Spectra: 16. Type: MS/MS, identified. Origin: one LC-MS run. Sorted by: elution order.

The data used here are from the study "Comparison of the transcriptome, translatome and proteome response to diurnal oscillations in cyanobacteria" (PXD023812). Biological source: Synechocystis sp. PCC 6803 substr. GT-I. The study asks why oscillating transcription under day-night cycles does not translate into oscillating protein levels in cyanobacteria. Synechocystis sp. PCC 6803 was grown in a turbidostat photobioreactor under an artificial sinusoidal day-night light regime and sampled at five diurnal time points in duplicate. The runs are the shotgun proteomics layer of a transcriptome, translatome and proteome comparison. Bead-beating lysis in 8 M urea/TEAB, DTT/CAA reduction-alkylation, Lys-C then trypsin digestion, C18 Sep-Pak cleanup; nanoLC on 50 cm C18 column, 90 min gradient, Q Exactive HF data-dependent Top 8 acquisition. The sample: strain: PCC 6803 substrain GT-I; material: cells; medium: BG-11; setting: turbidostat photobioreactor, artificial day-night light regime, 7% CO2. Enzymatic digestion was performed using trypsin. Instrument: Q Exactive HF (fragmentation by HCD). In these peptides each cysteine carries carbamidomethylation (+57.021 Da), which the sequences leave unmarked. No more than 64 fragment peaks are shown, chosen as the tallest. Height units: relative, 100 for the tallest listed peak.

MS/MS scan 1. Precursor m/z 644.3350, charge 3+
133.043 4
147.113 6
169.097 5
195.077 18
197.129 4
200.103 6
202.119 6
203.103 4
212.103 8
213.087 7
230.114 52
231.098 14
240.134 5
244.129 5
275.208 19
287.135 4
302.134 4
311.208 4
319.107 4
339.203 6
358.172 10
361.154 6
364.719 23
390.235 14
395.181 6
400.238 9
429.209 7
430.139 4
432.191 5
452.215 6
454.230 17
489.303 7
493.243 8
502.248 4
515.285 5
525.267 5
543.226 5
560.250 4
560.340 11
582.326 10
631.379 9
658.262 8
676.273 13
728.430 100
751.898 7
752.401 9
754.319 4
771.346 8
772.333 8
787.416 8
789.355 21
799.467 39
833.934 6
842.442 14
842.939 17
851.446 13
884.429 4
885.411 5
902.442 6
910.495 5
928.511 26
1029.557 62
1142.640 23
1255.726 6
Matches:
#1 TQQASCLLTEAPAAVDKK (prob. 99%)
Modified residues: only the fixed ones; Calculated mass: 1929.9830 Da; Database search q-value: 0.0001; Source protein: Aspartate--tRNA(Asp/Asn) ligase (aspS, P73851); Organism: Synechocystis sp.; Residues the ladder does not order: T1-Q2, S5-C6
Identified fragments: 133.043: imm C(cam), 147.113: y1, 169.097: internal AP, 200.103: internal QA, 202.119: a2, 203.103: internal TE-CO, 212.103: b2-H2O, 213.087: b2-NH3, 230.114: b2, 231.098: internal TE, 240.134: internal APA, 244.129: internal DK, 275.208: y2, 287.135: internal QAS, 302.134: internal TEA, 319.107: internal ASC, 339.203: internal PAAV, 358.172: b3, 361.154: internal SCL, 364.719: y7²⁺, 390.235: y3, 400.238: y8²⁺, 429.209: b4, 432.191: internal ASCL, 454.230: internal PAAVD, 489.303: y4, 515.285: y10²⁺, 560.340: y5, 582.326: internal PAAVDK, 631.379: y6, 658.262: b6-H2O, 676.273: b6, 728.430: y7, 751.898: y14²⁺, 752.401: y14²⁺ isotope, 771.346: b7-H2O, 772.333: b7-NH3, 787.416: y15²⁺, 789.355: b7, 799.467: y8, 842.442: y16-H2O²⁺, 842.939: y16-NH3²⁺, 851.446: y16²⁺, 884.429: b8-H2O, 885.411: b8-NH3, 902.442: b8, 910.495: y9-H2O, 928.511: y9, 1029.557: y10, 1142.640: y11, 1255.726: y12

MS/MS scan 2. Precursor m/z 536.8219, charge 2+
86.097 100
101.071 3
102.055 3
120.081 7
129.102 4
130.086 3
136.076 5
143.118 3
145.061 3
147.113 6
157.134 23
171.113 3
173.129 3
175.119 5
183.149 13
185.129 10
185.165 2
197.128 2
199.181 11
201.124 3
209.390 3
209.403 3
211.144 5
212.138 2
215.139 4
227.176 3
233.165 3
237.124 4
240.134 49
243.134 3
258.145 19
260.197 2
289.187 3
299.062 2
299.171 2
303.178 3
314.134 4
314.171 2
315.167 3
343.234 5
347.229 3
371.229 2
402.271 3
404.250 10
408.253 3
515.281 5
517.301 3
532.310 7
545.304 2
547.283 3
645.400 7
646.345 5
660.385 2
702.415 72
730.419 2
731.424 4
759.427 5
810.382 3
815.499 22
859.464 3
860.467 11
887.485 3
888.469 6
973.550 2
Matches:
#1 GSLIGIQGSLK (prob. 99%)
Modified residues: none; Calculated mass: 1071.6288 Da; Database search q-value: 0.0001; Source protein: Single-stranded DNA-binding protein 1 (ssb, Q55499); Organism: Synechocystis sp.; Residues the ladder does not order: G1-S2, G5-I6
Identified fragments: 86.097: imm L/I, 101.071: imm Q, 129.102: y1-H2O, 130.086: y1-NH3, 143.118: internal IG-CO, 145.061: b2, 147.113: y1, 171.113: internal IG, 173.129: internal SL-CO, 199.181: internal LI-CO, 201.124: internal SL, 227.176: internal LI, 240.134: b3-H2O, 258.145: b3, 260.197: y2, 299.171: internal GIQ, 343.234: a4, 347.229: y3, 371.229: b4, 404.250: y4, 408.253: y8²⁺, 515.281: y5-NH3, 532.310: y5, 702.415: y7, 815.499: y8
Probably co-isolated: AIELENLAAK, 2+, precursor 536.31. Ions: 185.129: b2, 289.187: y3, 314.171: b3, 402.271: y4, 887.485: y8

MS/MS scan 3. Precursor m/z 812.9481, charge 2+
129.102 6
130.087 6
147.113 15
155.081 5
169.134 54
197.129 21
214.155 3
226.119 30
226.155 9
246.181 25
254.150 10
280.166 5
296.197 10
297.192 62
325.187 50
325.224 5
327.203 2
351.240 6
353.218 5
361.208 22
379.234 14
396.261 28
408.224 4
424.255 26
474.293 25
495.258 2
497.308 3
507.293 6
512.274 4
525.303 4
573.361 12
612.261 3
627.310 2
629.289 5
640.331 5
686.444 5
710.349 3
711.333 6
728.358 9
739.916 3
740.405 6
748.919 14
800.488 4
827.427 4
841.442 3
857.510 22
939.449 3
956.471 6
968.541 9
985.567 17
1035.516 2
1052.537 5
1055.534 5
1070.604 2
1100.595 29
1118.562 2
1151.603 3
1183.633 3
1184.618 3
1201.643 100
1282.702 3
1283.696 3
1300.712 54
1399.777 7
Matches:
#1 AGPVVTDQGNLVIDVK (prob. 99%)
Modified residues: none; Calculated mass: 1623.8832 Da; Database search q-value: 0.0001; Source protein: Ribose-5-phosphate isomerase A (rpiA, Q55766); Organism: Synechocystis sp.; Residues the ladder does not order: A1-G2
Identified fragments: 129.102: y1-H2O, 130.087: y1-NH3, 147.113: y1, 155.081: internal GP, 169.134: internal PV-CO, 197.129: internal PV, 226.119: b3, 246.181: y2, 254.150: internal GPV, 296.197: internal PVV, 297.192: a4, 325.187: b4, 327.203: internal NLV, 353.218: internal GPVV, 361.208: y3, 396.261: a5, 424.255: b5, 474.293: y4, 497.308: a6, 507.293: b6-H2O, 512.274: internal PVVTD, 525.303: b6, 573.361: y5, 640.331: b7, 686.444: y6, 739.916: y14-H2O²⁺, 740.405: y14-NH3²⁺, 748.919: y14²⁺, 800.488: y7, 857.510: y8, 939.449: b10, 968.541: y9-NH3, 985.567: y9, 1035.516: b11-NH3, 1052.537: b11, 1100.595: y10, 1151.603: b12, 1183.633: y11-H2O, 1184.618: y11-NH3, 1201.643: y11, 1282.702: y12-H2O, 1283.696: y12-NH3, 1300.712: y12, 1399.777: y13

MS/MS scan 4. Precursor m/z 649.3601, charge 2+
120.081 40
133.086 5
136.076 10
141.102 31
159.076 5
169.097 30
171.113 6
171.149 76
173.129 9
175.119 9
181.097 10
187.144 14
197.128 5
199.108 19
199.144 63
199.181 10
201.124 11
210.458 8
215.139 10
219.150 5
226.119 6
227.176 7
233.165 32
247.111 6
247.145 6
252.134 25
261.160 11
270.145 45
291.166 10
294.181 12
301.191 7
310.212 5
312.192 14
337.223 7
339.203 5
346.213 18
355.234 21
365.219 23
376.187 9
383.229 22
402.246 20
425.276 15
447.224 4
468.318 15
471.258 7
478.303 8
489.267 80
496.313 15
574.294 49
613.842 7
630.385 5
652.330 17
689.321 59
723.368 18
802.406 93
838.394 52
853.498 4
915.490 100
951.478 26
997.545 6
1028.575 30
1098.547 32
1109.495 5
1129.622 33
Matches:
#1 APTILIDGDLNR (prob. 99%)
Modified residues: none; Calculated mass: 1296.7038 Da; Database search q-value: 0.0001; Source protein: ParA family chromosome partitioning protein (sll6093, Q6YRR1); Organism: Synechocystis sp.; Residues the ladder does not order: G8-D9, L10-N11
Identified fragments: 141.102: a2, 169.097: b2, 171.113: internal PT-CO, 175.119: y1, 181.097: internal PT-H2O, 187.144: internal TI-CO, 197.128: internal TI-H2O, 199.108: internal PT, 199.181: internal IL-CO, 215.139: internal TI, 227.176: internal IL, 252.134: b3-H2O, 270.145: b3, 294.181: internal PTI-H2O, 312.192: internal PTI, 355.234: a4, 365.219: b4-H2O, 383.229: b4, 402.246: y3, 425.276: internal PTIL, 468.318: a5, 478.303: b5-H2O, 496.313: b5, 574.294: y5, 613.842: y11²⁺, 689.321: y6, 802.406: y7, 915.490: y8, 1028.575: y9, 1129.622: y10

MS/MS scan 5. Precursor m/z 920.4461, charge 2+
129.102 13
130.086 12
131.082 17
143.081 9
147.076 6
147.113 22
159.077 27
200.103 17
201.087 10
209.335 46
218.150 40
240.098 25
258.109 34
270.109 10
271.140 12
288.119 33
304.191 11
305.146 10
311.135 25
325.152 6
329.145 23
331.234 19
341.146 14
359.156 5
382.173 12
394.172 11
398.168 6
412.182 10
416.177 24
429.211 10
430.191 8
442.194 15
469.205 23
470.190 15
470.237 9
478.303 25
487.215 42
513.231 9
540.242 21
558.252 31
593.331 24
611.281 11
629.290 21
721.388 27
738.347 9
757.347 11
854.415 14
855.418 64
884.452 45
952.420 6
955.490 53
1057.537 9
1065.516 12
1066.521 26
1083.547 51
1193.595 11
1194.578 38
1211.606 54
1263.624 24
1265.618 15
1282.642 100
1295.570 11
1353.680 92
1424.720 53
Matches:
#1 SAEQAAAQQAYQDFIAK (prob. 99%)
Modified residues: none; Calculated mass: 1838.8799 Da; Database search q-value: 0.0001; Source protein: Ribonuclease 3 2 (rnc2, Q55637); Organism: Synechocystis sp.; Residues the ladder does not order: S1-A2
Identified fragments: 129.102: y1-H2O, 130.086: y1-NH3, 131.082: a2, 143.081: internal AA, 147.113: y1, 159.077: b2, 200.103: internal QA, 201.087: internal AE, 218.150: y2, 240.098: internal EQ-H2O, 258.109: internal EQ, 270.109: b3-H2O, 271.140: internal QAA, 288.119: b3, 311.135: internal AEQ-H2O, 329.145: internal AEQ, 331.234: y3, 398.168: b4-H2O, 416.177: b4, 469.205: b5-H2O, 470.190: b5-NH3, 478.303: y4, 487.215: b5, 540.242: b6-H2O, 558.252: b6, 593.331: y5, 611.281: b7-H2O, 629.290: b7, 721.388: y6, 757.347: b8, 884.452: y7, 955.490: y8, 1066.521: y9-NH3, 1083.547: y9, 1193.595: y10-H2O, 1194.578: y10-NH3, 1211.606: y10, 1265.618: y11-NH3, 1282.642: y11, 1353.680: y12, 1424.720: y13

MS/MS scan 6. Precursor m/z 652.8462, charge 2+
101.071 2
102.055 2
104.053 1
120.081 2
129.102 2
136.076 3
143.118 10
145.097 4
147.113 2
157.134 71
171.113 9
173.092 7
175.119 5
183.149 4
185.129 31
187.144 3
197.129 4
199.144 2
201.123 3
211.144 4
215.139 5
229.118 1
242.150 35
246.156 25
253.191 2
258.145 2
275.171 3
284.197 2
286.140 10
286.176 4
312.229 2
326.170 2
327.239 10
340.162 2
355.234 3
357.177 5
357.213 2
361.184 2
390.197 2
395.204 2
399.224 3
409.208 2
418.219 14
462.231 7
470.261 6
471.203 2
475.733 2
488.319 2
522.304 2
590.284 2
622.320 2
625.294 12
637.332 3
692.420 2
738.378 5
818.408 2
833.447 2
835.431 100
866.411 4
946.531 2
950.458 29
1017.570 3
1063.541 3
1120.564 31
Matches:
#1 AIGLDPLYTDAR (prob. 99%)
Modified residues: none; Calculated mass: 1303.6772 Da; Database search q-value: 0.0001; Source protein: Ribonucleoside-diphosphate reductase subunit beta (slr0591, P74732); Organism: Synechocystis sp.; Residues the ladder does not order: A1-I2
Identified fragments: 136.076: imm Y, 143.118: internal IG-CO, 157.134: a2, 171.113: internal IG, 175.119: y1, 183.149: internal PL-CO, 185.129: b2, 201.123: internal LD-CO, 211.144: internal PL, 229.118: internal LD, 242.150: b3, 246.156: y2, 284.197: internal IGL, 286.140: internal GLD, 326.170: internal LDP, 327.239: a4, 355.234: b4, 361.184: y3, 399.224: internal IGLD, 418.219: y7²⁺, 462.231: y4, 470.261: b5, 475.733: y8²⁺, 590.284: internal PLYTD, 625.294: y5, 738.378: y6, 818.408: y7-NH3, 835.431: y7, 950.458: y8, 1063.541: y9, 1120.564: y10

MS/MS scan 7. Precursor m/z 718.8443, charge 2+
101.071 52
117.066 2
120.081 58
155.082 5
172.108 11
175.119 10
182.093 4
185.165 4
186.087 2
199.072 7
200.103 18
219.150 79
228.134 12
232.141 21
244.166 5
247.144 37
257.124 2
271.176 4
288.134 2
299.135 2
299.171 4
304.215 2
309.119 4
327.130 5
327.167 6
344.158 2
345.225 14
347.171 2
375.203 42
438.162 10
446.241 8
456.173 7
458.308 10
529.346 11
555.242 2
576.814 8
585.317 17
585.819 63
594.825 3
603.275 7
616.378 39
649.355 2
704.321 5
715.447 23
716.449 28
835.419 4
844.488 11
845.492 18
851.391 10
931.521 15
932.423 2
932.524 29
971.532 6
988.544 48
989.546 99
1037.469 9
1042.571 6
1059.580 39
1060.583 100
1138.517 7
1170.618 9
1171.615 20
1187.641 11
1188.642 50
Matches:
#1 AGGLTWFTPSEDR (prob. 90%)
Modified residues: none; Calculated mass: 1435.6732 Da; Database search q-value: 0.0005; Source protein: ATP-dependent zinc metalloprotease FtsH 3 (ftsH3, P72991); Organism: Synechocystis sp.; Residues the ladder does not order: A1-G3, P9-D12
Identified fragments: 101.071: a2, 120.081: imm F, 175.119: y1, 186.087: b3, 271.176: a4, 299.171: b4, 603.275: y5, 704.321: y6, 851.391: y7, 1037.469: y8, 1138.517: y9
Probably co-isolated: FVQAGSEVSALLGR, 2+, precursor 717.39. Ions: 232.141: y2, 247.144: b2, 345.225: y3, 375.203: b3, 446.241: b4, 458.308: y4, 529.346: y5, 616.378: y6, 715.447: y7, 844.488: y8, 931.521: y9, 988.544: y10, 1059.580: y11, 1187.641: y12

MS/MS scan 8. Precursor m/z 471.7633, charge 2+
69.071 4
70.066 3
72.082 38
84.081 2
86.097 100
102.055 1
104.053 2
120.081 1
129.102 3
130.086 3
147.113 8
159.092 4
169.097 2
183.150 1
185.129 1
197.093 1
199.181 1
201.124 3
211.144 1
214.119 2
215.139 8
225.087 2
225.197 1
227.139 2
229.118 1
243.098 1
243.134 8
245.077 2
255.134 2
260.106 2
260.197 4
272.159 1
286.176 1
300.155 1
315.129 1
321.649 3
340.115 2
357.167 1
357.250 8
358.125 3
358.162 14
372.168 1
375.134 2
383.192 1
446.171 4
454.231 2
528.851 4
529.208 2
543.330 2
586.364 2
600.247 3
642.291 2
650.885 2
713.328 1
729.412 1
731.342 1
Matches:
#1 VNWWPLK (prob. 98%)
Modified residues: none; Calculated mass: 941.5123 Da; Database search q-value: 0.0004; Source protein: Sll1367 protein (sll1367, P74544); Organism: Synechocystis sp.; Residues the ladder does not order: V1-N2
Identified fragments: 70.066: imm P, 72.082: imm V, 84.081: imm K-NH3, 86.097: imm L/I, 129.102: y1-H2O, 130.086: y1-NH3, 147.113: y1, 159.092: imm W, 183.150: internal PL-CO, 197.093: b2-NH3, 211.144: internal PL, 214.119: b2, 260.197: y2, 357.250: y3, 543.330: y4, 729.412: y5

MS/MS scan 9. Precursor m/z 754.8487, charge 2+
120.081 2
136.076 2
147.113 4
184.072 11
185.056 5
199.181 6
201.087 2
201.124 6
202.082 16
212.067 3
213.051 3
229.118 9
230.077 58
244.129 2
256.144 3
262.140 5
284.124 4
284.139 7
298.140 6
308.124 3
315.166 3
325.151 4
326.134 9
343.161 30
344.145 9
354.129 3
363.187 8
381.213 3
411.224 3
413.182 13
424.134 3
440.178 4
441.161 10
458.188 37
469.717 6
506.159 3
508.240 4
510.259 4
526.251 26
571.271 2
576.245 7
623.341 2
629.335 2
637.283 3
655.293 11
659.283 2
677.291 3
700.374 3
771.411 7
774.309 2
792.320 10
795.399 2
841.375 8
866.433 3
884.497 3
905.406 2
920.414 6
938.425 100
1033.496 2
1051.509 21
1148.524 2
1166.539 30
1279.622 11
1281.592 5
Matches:
#1 NDLDLPWEYTDK (prob. 99%)
Modified residues: none; Calculated mass: 1507.6831 Da; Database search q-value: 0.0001; Source protein: S-adenosylmethionine synthase (metK, P72871); Organism: Synechocystis sp.; Residues the ladder does not order: N1-D2
Identified fragments: 136.076: imm Y, 147.113: y1, 201.124: internal DL-CO, 202.082: a2, 212.067: b2-H2O, 213.051: b2-NH3, 229.118: internal DL, 230.077: b2, 244.129: y2-H2O, 256.144: internal PW-CO, 262.140: y2, 284.139: internal PW, 315.166: a3, 325.151: b3-H2O, 326.134: b3-NH3, 343.161: b3, 344.145: internal DLD, 363.187: y3, 413.182: internal PWE, 440.178: b4-H2O, 441.161: b4-NH3, 458.188: b4, 469.717: y7²⁺, 508.240: y4-H2O, 526.251: y4, 571.271: b5, 576.245: internal PWEY, 637.283: y5-H2O, 655.293: y5, 677.291: internal PWEYT, 792.320: internal PWEYTD, 841.375: y6, 920.414: y7-H2O, 938.425: y7, 1033.496: y8-H2O, 1051.509: y8, 1148.524: y9-H2O, 1166.539: y9, 1279.622: y10

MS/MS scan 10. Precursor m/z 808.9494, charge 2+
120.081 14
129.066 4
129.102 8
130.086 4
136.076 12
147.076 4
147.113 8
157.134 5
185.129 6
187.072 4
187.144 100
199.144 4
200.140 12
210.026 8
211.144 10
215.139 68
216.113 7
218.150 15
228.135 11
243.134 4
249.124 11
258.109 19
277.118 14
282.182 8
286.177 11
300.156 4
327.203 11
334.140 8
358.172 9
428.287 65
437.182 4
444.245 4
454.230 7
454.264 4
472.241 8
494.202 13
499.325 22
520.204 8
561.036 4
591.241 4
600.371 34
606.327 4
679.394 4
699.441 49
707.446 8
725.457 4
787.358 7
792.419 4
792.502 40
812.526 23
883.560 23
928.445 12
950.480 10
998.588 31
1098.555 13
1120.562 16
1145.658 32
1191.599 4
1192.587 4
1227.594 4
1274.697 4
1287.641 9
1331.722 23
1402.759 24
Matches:
#1 TLAGEFDAIVTAPIAK (prob. 99%)
Modified residues: none; Calculated mass: 1615.8821 Da; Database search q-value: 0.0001; Source protein: 4-hydroxythreonine-4-phosphate dehydrogenase (pdxA, Q55982); Organism: Synechocystis sp.; Residues the ladder does not order: T1-L2, P13-I14
Identified fragments: 120.081: imm F, 129.066: internal AG, 129.102: y1-H2O, 130.086: y1-NH3, 147.113: y1, 157.134: internal LA-CO, 185.129: internal LA, 187.072: internal GE, 187.144: a2, 200.140: y2-H2O, 211.144: internal PI, 215.139: b2, 218.150: y2, 249.124: internal EF-CO, 258.109: internal AGE, 277.118: internal EF, 282.182: internal API, 286.177: b3, 300.156: internal DAI, 334.140: internal GEF, 428.287: y4, 444.245: a5, 454.230: b5-H2O, 472.241: b5, 499.325: y5, 600.371: y6, 699.441: y7, 787.358: b8-H2O, 812.526: y8, 883.560: y9, 998.588: y10, 1145.658: y11, 1274.697: y12, 1331.722: y13, 1402.759: y14

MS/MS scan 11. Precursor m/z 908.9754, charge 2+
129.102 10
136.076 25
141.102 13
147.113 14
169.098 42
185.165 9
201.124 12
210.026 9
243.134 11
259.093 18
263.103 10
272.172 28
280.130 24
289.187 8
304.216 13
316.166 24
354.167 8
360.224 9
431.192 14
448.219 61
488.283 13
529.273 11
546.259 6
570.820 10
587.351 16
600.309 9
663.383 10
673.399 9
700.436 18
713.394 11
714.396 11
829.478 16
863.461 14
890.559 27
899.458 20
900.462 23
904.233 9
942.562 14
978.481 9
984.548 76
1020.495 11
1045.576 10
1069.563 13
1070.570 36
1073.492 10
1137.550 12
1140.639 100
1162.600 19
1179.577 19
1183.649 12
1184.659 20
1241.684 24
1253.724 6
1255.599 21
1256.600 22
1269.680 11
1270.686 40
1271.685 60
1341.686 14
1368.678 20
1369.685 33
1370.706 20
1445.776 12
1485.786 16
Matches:
#1 EEIGFTPEQLQAVISR (prob. 90%)
Modified residues: none; Calculated mass: 1815.9367 Da; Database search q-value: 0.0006; Source protein: Slr0031 protein (slr0031, Q55449); Organism: Synechocystis sp.; Residues the ladder does not order: G4-F5, P7-L10, Q11-R16
Identified fragments: 259.093: b2, 354.167: b3-H2O, 570.820: y10²⁺, 673.399: y6, 900.462: parent-NH3²⁺, 1140.639: y10, 1241.684: y11, 1445.776: y13

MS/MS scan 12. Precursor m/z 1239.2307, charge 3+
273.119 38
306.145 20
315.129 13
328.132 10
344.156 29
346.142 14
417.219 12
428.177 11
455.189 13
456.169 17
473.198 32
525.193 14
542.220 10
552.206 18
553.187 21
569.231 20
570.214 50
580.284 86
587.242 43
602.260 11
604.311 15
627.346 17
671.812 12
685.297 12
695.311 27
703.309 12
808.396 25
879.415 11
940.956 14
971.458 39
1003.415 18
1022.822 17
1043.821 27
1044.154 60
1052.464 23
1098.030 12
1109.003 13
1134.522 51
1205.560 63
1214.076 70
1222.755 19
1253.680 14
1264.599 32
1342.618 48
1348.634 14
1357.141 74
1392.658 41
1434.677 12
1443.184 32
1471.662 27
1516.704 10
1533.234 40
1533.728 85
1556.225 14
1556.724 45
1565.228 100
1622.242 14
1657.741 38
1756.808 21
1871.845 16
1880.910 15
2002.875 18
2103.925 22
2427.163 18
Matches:
#1 TGNAENPM(ox)TAGQTPLLTMDVWEHAYYLDYQNR (prob. 99%)
Modified residues: oxidation on M8; Calculated mass: 3714.6719 Da; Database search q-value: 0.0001; Source protein: Superoxide dismutase [Fe] (sodB, P77968); Organism: Synechocystis sp.; Residues the ladder does not order: T1-N3, G11-Q12, P14-L15, Q30-R32
Identified fragments: 273.119: b3, 315.129: internal NAE, 328.132: internal PM(ox)T-H2O, 344.156: b4, 346.142: internal PM(ox)T, 417.219: y3, 455.189: b5-H2O, 456.169: b5-NH3, 473.198: b5, 569.231: b6-H2O, 570.214: b6-NH3, 580.284: y4, 587.242: b6, 602.260: internal PM(ox)TAGQ, 671.812: y10²⁺, 695.311: y5, 808.396: y6, 971.458: y7, 1003.415: b10, 1052.464: y16²⁺, 1109.003: y17²⁺, 1134.522: y8, 1205.560: y9, 1214.076: y19²⁺, 1264.599: y20²⁺, 1342.618: y10, 1348.634: y22-NH3²⁺, 1357.141: y22²⁺, 1392.658: y23²⁺, 1434.677: y24-NH3²⁺, 1443.184: y24²⁺, 1471.662: y11, 1516.704: y25²⁺, 1533.234: y26-CH4SO²⁺, 1533.728: y26-CH4SO²⁺ isotope, 1556.225: y26-H2O²⁺, 1556.724: y26-NH3²⁺, 1565.228: y26²⁺, 1622.242: y27²⁺, 1657.741: y12, 1756.808: y13, 1871.845: y14, 2002.875: y15, 2103.925: y16, 2427.163: y19

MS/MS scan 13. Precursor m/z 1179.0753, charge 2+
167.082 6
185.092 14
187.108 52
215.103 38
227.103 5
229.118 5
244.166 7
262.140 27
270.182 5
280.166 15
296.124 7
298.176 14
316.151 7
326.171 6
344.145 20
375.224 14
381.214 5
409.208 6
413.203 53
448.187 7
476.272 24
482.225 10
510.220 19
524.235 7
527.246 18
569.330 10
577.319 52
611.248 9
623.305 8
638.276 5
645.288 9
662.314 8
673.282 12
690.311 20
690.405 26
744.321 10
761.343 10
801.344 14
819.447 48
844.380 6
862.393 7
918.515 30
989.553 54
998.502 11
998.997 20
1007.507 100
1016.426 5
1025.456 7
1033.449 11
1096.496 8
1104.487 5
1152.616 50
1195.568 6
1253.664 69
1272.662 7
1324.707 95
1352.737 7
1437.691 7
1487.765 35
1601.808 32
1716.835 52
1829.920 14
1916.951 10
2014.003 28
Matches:
#1 DVEPSLDNYATYAVEITTIDK (prob. 99%)
Modified residues: none; Calculated mass: 2356.1322 Da; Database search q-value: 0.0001; Source protein: Sll1456 protein (sll1456, P73445); Organism: Synechocystis sp.; Residues the ladder does not order: D1-V2, D20-K21
Identified fragments: 167.082: internal PS-H2O, 185.092: internal PS, 187.108: a2, 215.103: b2, 227.103: internal EP, 229.118: internal VE, 262.140: y2, 280.166: internal PSL-H2O, 298.176: internal PSL, 316.151: a3, 326.171: internal VEP, 344.145: b3, 375.224: y3, 413.203: internal VEPS, 476.272: y4, 510.220: b5-H2O, 527.246: internal PSLDN, 577.319: y5, 623.305: b6-H2O, 690.311: internal PSLDNY, 690.405: y6, 819.447: y7, 918.515: y8, 989.553: y9, 998.502: y18-H2O²⁺, 998.997: y18-NH3²⁺, 1007.507: y18²⁺, 1016.426: b9-NH3, 1033.449: b9, 1104.487: b10, 1152.616: y10, 1253.664: y11, 1324.707: y12, 1487.765: y13, 1601.808: y14, 1716.835: y15, 1829.920: y16, 1916.951: y17, 2014.003: y18

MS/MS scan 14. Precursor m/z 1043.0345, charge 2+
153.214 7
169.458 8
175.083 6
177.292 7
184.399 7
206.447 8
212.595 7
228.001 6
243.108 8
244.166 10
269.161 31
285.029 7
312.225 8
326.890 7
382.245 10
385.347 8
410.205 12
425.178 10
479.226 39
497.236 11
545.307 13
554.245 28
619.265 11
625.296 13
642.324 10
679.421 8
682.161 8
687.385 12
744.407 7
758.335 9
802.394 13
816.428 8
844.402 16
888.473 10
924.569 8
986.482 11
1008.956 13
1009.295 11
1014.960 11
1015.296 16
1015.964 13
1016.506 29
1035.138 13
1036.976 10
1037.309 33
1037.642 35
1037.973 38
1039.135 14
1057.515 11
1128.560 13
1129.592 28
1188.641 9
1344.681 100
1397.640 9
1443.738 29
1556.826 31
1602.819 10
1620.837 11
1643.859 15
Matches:
#1 AAGNQSLVSQLEAEAAYLHL (prob. 99%)
Modified residues: none; Calculated mass: 2084.0538 Da; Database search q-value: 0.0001; Source protein: Ssr0692 protein (ssr0692, P74791); Organism: Synechocystis sp.; Residues the ladder does not order: A1-Q5, S9-Q10, E12-A13, H19-L20
Identified fragments: 243.108: internal AGN, 269.161: y2, 382.245: y3, 425.178: b5-NH3, 545.307: y4, 625.296: b7-NH3, 642.324: b7, 687.385: y6, 816.428: y7, 1016.506: y9, 1129.592: y10, 1344.681: y12, 1443.738: y13, 1556.826: y14, 1643.859: y15

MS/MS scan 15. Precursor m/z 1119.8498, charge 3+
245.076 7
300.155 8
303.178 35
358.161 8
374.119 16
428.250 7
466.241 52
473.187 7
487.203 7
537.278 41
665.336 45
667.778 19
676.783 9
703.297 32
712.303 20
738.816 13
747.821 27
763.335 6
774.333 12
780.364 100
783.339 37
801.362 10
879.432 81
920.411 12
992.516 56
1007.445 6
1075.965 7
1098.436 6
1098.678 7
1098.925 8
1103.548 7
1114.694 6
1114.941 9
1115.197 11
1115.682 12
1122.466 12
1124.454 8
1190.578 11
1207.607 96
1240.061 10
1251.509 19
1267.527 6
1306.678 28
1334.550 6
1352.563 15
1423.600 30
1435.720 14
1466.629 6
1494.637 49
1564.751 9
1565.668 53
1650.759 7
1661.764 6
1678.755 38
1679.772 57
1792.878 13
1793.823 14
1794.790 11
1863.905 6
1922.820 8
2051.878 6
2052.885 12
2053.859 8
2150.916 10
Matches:
#1 DIASDRDFSDETAAAIDEEVSQLVDQAYQR (prob. 99%)
Modified residues: none; Calculated mass: 3356.5281 Da; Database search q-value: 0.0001; Source protein: ATP-dependent zinc metalloprotease FtsH 3 (ftsH3, P72991); Organism: Synechocystis sp.; Residues the ladder does not order: D1-A3, S4-F8, S21-Q22, Q29-R30
Identified fragments: 245.076: internal DE, 300.155: b3, 303.178: y2, 358.161: internal IDE, 374.119: internal DEE, 428.250: internal VSQL, 466.241: y3, 473.187: internal DEEV, 487.203: internal IDEE, 537.278: y4, 665.336: y5, 667.778: b12-H2O²⁺, 676.783: b12²⁺, 703.297: b13-H2O²⁺, 712.303: b13²⁺, 738.816: b14-H2O²⁺, 747.821: b14²⁺, 763.335: y6-NH3, 774.333: b15-H2O²⁺, 780.364: y6, 783.339: b15²⁺, 879.432: y7, 920.411: b8, 992.516: y8, 1007.445: b9, 1075.965: b20²⁺, 1103.548: y9-NH3, 1122.466: b10, 1190.578: y10-NH3, 1207.607: y10, 1240.061: b23²⁺, 1251.509: b11, 1306.678: y11, 1334.550: b12-H2O, 1352.563: b12, 1423.600: b13, 1435.720: y12, 1494.637: b14, 1564.751: y13, 1565.668: b15, 1650.759: a16, 1661.764: y14-H2O, 1678.755: b16, 1679.772: y14, 1792.878: y15, 1863.905: y16, 1922.820: b18, 2051.878: b19, 2052.885: b19 isotope, 2150.916: b20

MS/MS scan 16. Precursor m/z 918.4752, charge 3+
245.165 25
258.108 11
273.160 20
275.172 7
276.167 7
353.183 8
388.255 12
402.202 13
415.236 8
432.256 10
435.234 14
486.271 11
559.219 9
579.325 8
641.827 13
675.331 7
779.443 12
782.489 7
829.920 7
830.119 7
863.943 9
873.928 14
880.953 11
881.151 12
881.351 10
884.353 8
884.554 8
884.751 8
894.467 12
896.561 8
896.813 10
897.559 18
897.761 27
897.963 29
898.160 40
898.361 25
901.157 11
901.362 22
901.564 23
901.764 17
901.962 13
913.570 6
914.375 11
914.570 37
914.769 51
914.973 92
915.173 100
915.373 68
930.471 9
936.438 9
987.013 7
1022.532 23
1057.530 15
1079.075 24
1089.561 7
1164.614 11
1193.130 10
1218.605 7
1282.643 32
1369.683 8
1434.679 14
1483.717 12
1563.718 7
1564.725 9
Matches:
#1 SSTISQAIQQLLNSPQYDSLFGVTR (prob. 90%)
Modified residues: none; Calculated mass: 2752.4032 Da; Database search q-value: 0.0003; Source protein: Slr2122 protein (slr2122, P73989); Organism: Synechocystis sp.; Residues the ladder does not order: S1-A7, I8-L12, P15-Q16, S19-L20, G22-V23, T24-R25
Identified fragments: 258.108: b3-H2O, 276.167: y2, 432.256: y4, 579.325: y5, 641.827: y11²⁺, 675.331: b7, 779.443: y7, 894.467: y8, 1057.530: y9, 1282.643: y11, 1369.683: y12, 1483.717: y13